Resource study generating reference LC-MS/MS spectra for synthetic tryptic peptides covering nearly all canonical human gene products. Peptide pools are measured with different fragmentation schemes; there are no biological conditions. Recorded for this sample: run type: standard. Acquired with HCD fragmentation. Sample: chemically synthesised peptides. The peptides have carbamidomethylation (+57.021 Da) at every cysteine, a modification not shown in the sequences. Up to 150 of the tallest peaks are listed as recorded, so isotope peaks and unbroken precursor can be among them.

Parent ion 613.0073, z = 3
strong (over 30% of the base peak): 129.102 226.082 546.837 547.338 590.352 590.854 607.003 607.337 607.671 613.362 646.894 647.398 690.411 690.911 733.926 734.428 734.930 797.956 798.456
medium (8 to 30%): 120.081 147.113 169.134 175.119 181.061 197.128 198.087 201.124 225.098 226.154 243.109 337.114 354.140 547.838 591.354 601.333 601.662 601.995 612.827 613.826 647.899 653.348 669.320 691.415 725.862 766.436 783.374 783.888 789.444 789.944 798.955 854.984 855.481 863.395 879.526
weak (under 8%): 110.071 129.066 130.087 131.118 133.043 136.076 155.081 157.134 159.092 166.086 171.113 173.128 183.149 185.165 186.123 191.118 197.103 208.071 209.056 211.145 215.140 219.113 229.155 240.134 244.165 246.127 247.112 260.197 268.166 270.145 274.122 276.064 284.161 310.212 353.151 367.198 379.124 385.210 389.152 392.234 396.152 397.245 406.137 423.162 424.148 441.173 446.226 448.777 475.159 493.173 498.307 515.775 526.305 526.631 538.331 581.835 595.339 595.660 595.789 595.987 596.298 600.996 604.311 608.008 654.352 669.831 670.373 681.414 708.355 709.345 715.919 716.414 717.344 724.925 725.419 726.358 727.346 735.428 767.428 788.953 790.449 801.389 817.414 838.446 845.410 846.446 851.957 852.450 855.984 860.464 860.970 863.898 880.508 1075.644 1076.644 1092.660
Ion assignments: y1 175.119; y5 670.373; y6++ 392.234; y7++ 448.777; y8++ 498.307; y9 1092.660; y9++ 546.837; y10++ 590.352; y11++ 646.894; y12++ 690.411; y13++ 733.926; y14++ 797.956; y15++ 854.984; b2 243.109; y5-NH3 653.348; y6-NH3 766.436; y9-NH3 1075.644; y10-NH3++ 581.835; y13-H2O++ 724.925; y13-NH3++ 725.419; y14-H2O++ 788.953; y14-NH3++ 789.444; b2-H2O 225.098; b2-NH3 226.082; b3-NH3 354.140; b4-NH3 441.173; prec-H2O+++ 607.003; PV-CO internal 169.134; SL-CO internal 173.128; LP-CO internal 183.149; PV internal 197.128; SL internal 201.124; LP internal 211.145; SPV internal 284.161; PVL internal 310.212; SLSP internal 385.210; LSPV internal 397.245; y9++ iso1 547.338; y9++ iso2 547.838; y10++ iso1 590.854; y10++ iso2 591.354; prec-H2O+++ iso1 607.337; prec-H2O+++ iso2 607.671; prec-H2O+++ iso3 608.008; y11++ iso1 647.398; y11++ iso2 647.899; y5-NH3 iso1 654.352; y12++ iso1 690.911; y12++ iso2 691.415; y13++ iso1 734.428; y13++ iso2 734.930; y13++ iso3 735.428; y14-NH3++ iso1 789.944; y14-NH3++ iso2 790.449; y14++ iso1 798.456; y14++ iso2 798.955; y15++ iso1 855.481; y15++ iso2 855.984; y9-NH3 iso1 1076.644
Proposed peptide: QNQSSLSPVLLPRNQR - 0.99
Formula: C77H133N27O25
Mass error: +1.9 ppm
Intensity explained: 68%
Cleavages seen: 12 of 15
Measured neutral mass: 1836.000 Da
Residues the ladder does not order: P12-Q15